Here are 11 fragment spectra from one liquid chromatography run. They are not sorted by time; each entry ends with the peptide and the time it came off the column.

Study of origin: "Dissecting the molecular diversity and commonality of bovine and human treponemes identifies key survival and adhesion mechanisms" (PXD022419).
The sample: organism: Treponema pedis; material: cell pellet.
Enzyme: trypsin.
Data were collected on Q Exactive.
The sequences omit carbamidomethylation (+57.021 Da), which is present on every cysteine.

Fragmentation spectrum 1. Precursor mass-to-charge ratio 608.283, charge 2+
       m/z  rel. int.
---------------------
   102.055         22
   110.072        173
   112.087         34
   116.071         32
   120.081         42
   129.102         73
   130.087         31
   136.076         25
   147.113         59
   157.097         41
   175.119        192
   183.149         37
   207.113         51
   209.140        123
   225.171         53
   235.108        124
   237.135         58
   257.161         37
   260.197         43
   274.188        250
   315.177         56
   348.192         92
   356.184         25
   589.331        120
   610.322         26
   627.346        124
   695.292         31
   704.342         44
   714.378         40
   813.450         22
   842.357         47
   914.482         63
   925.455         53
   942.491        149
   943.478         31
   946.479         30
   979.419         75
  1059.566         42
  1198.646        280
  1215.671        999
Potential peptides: {"HVHFFDEER": "secure, 99%"}
Fragment ions: imm. E 102.055; imm. H 110.072; imm. R-NH3 112.087; imm. F 120.081; y1 175.119; a2 209.140; b2 237.135; b3-H2O 356.184; y5 695.292; y6 842.357; y7 979.419
tR = 34.9 min

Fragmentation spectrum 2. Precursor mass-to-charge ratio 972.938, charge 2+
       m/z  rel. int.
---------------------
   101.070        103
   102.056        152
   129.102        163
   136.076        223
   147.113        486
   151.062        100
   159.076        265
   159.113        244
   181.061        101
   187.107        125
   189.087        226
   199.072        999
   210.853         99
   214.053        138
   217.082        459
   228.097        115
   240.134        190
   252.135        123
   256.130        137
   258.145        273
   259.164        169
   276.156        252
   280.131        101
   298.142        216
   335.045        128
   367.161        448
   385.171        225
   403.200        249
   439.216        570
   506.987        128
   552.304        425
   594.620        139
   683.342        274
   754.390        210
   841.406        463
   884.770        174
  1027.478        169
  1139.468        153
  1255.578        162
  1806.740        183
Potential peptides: {"ESVSASENNWSAMLYEK": "secure, 99%"}
Fragment ions: a1 102.056; y1-H2O 129.102; imm. Y 136.076; y1 147.113; int. SA 159.076; int. SV-CO 159.113; int. SV 187.107; a2 189.087; b2-H2O 199.072; b2 217.082; y2-H2O 258.145; y2 276.156; b3-H2O 298.142; b4-H2O 385.171; int. SAML 403.200; y3 439.216; y4 552.304; y5 683.342; y6 754.390; y7 841.406; y8 1027.478; y10 1255.578
tR = 52.2 min

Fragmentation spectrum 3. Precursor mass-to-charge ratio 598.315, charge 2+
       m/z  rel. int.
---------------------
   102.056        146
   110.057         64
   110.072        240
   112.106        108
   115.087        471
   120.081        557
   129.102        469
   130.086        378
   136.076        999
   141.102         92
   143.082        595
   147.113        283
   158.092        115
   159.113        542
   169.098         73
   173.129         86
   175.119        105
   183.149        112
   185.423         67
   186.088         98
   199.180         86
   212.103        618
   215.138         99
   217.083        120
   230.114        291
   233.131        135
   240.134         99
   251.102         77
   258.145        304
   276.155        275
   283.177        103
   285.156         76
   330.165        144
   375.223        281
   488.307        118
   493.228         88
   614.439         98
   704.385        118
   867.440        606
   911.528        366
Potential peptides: {"AASVYSEIVEK": "secure, 99%"}
Fragment ions: imm. E 102.056; a2 115.087; y1-H2O 129.102; y1-NH3 130.086; imm. Y 136.076; b2 143.082; y1 147.113; b3-H2O 212.103; int. SE 217.083; b3 230.114; int. YS 251.102; y2-H2O 258.145; y2 276.155; int. SEI 330.165; y3 375.223; y4 488.307; int. YSEI 493.228; y6 704.385; y7 867.440
tR = 36.8 min

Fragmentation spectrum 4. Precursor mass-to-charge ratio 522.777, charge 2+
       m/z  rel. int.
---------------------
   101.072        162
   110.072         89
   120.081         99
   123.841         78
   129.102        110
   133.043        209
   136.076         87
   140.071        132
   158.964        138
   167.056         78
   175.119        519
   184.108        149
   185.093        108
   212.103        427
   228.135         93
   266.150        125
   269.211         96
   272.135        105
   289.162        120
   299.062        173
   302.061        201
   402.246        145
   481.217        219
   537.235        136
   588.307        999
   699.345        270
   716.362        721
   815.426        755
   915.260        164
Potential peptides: {"QTVQGEINR": "secure, 99%"}
Fragment ions: a1 101.072; y1 175.119; b2-H2O 212.103; int. VQ 228.135; y4(2+) 266.150; y2-NH3 272.135; y2 289.162; y3 402.246; y5 588.307; y6-NH3 699.345; y6 716.362; y7 815.426
tR = 21.1 min

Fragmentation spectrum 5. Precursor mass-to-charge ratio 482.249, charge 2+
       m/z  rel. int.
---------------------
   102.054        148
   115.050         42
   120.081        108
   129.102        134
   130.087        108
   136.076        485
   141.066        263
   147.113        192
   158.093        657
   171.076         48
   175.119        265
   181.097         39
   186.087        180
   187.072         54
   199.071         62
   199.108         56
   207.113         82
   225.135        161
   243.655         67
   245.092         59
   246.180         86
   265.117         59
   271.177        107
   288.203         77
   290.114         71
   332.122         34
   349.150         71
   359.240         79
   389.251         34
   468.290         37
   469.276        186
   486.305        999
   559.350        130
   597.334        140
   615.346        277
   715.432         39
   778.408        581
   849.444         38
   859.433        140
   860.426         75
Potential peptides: {"NAYEPTLR": "secure, 99%"}
Fragment ions: imm. E 102.054; imm. Y 136.076; a2 158.093; y1 175.119; int. PT-H2O 181.097; b2 186.087; int. PT 199.108; y4(2+) 243.655; y2-NH3 271.177; y2 288.203; b3-NH3 332.122; b3 349.150; y3 389.251; y4-H2O 468.290; y4-NH3 469.276; y4 486.305; y5-H2O 597.334; y5 615.346; y6 778.408; y7 849.444
tR = 27.9 min

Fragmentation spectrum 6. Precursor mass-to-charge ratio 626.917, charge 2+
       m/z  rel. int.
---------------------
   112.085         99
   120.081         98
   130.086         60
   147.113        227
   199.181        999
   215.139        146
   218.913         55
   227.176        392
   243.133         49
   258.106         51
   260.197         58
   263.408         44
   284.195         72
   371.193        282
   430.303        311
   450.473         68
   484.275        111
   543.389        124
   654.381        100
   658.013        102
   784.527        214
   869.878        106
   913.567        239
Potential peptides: {"LIIEQIIGLIK": "secure, 99%"}
Fragment ions: y1-NH3 130.086; y1 147.113; a2 199.181; int. IE-CO 215.139; b2 227.176; int. IE 243.133; int. EQ 258.106; y2 260.197; int. IIG 284.195; int. IEQ 371.193; y4 430.303; int. IIEQ 484.275; y5 543.389; y7 784.527; y8 913.567
tR = 76.0 min

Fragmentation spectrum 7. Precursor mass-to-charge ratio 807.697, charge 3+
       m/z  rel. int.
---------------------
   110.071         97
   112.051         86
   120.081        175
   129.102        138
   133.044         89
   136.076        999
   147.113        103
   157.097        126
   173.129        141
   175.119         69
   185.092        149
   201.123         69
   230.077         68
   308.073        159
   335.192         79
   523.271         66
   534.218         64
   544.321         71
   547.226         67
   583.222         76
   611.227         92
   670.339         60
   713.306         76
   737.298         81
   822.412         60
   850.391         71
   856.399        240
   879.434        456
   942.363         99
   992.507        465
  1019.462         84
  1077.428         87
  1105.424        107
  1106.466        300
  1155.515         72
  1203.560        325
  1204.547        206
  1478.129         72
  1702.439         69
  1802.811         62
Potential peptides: {"DNPM(ox)HPAYYLPSYGEFSTTSK": "secure, 99%"}
Fragment ions: imm. H 110.071; imm. F 120.081; y1-H2O 129.102; imm. Y 136.076; y1 147.113; int. PS-CO 157.097; int. PS 185.092; b2 230.077; y3 335.192; y5 523.271; int. PSYGE 534.218; b5-CH4SO 547.226; b5 611.227; y6 670.339; int. PM(ox)HPAY 713.306; y8 856.399; b8 942.363; y9 1019.462; b9 1105.424; y11 1203.560
Probable second peptide in the scan: VTCM(ox)ILGYDIQAGR, charge 2, m/z 806.90; its peaks: y1 175.119; b2 201.123; y5 544.321; y7 822.412; y8 879.434; y9 992.507
tR = 49.8 min

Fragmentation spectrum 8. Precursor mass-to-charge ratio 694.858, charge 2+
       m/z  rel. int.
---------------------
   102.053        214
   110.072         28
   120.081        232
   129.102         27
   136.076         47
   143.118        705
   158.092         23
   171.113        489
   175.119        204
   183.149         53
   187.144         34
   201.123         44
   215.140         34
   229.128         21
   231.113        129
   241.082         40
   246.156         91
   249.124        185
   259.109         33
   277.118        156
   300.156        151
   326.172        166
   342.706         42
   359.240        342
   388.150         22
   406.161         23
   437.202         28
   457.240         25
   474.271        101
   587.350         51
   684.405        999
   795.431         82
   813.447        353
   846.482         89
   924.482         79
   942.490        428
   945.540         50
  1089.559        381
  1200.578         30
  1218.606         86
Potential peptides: {"GLEFEEPIDIAR": "secure, 99%"}
Fragment ions: imm. F 120.081; a2 143.118; y1-NH3 158.092; b2 171.113; y1 175.119; y2-NH3 229.128; y2 246.156; int. EF-CO 249.124; int. EF-H2O 259.109; int. EF 277.118; b3 300.156; int. PID 326.172; y6(2+) 342.706; y3 359.240; int. EFE-H2O 388.150; int. EFE 406.161; y4-NH3 457.240; y4 474.271; y5 587.350; y6 684.405; y7-H2O 795.431; y7 813.447; y8-H2O 924.482; y8 942.490; y9 1089.559; y10 1218.606
tR = 54.3 min

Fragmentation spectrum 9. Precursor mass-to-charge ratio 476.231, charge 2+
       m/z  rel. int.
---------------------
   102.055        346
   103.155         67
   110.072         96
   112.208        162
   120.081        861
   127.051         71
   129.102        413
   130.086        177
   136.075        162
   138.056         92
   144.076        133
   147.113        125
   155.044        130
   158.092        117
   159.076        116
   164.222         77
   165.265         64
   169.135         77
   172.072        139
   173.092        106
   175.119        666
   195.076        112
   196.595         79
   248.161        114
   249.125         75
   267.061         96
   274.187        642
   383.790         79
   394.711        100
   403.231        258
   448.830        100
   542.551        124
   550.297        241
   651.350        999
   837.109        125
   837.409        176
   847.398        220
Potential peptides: {"NGETFEVR": "secure, 99%"}
Fragment ions: imm. E 102.055; imm. F 120.081; a2 144.076; b2-NH3 155.044; y1-NH3 158.092; b2 172.072; y1 175.119; int. TF 249.125; y2 274.187; y3 403.231; y4 550.297; y5 651.350; y7 837.409
tR = 26.5 min

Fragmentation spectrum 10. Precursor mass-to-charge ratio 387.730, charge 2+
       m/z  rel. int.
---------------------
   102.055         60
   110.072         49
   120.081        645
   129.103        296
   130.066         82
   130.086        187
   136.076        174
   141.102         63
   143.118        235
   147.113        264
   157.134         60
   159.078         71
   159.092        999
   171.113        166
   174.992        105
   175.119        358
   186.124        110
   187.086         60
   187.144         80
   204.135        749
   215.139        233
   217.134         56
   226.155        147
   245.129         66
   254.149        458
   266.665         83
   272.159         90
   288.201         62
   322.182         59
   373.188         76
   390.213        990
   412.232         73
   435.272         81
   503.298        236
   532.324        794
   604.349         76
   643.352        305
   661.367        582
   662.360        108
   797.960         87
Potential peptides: {"LGTLWGK": "secure, 99%"}
Fragment ions: y1-H2O 129.103; y1-NH3 130.086; a2 143.118; y1 147.113; int. GT 159.078; imm. W 159.092; b2 171.113; y2-H2O 186.124; int. TL-CO 187.144; y2 204.135; int. TL 215.139; b3-H2O 254.149; b3 272.159; y6-H2O(2+) 322.182; y3-NH3 373.188; y3 390.213; y4 503.298; y5 604.349; y6-H2O 643.352; y6 661.367
tR = 38.2 min

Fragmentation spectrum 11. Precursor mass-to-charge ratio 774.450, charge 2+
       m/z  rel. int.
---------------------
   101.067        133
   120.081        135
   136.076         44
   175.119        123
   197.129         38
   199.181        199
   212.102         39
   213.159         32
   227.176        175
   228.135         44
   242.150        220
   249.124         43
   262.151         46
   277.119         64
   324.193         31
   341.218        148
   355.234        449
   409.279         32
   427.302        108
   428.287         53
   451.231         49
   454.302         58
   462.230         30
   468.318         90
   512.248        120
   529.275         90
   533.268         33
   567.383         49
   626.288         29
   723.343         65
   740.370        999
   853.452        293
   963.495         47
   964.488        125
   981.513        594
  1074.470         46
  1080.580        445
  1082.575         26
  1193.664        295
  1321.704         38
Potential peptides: {"LLQLVQIPNPQER": "secure, 99%"}
Fragment ions: y1 175.119; a2 199.181; int. PN 212.102; int. LV 213.159; b2 227.176; int. VQ 228.135; int. LQ 242.150; int. QLV 341.218; b3 355.234; int. LQLV 454.302; b4 468.318; y4-NH3 512.248; y4 529.275; b5 567.383; y5-NH3 626.288; y6-NH3 723.343; y6 740.370; y7 853.452; y8-H2O 963.495; y8-NH3 964.488; y8 981.513; y9 1080.580; y10 1193.664
tR = 53.7 min